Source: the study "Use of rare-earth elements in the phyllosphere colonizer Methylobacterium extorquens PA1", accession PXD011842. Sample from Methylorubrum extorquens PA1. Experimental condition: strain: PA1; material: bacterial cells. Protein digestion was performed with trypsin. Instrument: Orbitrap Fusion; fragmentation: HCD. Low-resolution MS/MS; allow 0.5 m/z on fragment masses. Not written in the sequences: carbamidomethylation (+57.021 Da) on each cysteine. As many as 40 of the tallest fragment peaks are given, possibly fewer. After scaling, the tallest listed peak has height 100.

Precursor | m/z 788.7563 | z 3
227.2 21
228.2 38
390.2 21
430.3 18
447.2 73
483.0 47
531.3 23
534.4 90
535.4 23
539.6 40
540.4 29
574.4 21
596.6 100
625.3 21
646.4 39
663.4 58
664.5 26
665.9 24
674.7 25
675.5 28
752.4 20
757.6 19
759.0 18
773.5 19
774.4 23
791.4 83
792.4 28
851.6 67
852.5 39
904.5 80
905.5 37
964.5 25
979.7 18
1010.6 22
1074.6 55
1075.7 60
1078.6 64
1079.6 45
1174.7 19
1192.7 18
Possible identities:
1) AVEHSDIVINLVGILQESGSQR: secure
Mods: none
Chemical formula: C101H170N30O35
Precursor mass error: +1.1 ppm
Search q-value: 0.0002
Order taken from the database: A1-I7, S20-R22
Marked peaks: 390.2: y3, 430.3: y4-NH3, 447.2: y4, 483.0: b9++, 534.4: y5, 535.4: y5 13C, 596.6: b11++, 663.4: y6, 664.5: y6 13C, 674.7: b13++, 752.4: b7, 757.6: y14++, 773.5: y7-H2O, 774.4: y7-NH3, 791.4: y7, 792.4: y7 13C, 851.6: b16++ or b8, 904.5: y8, 905.5: y8 13C, 964.5: b9 or y18++, 1074.6: y10, 1078.6: b10, 1079.6: b10 13C, 1174.7: b11-NH3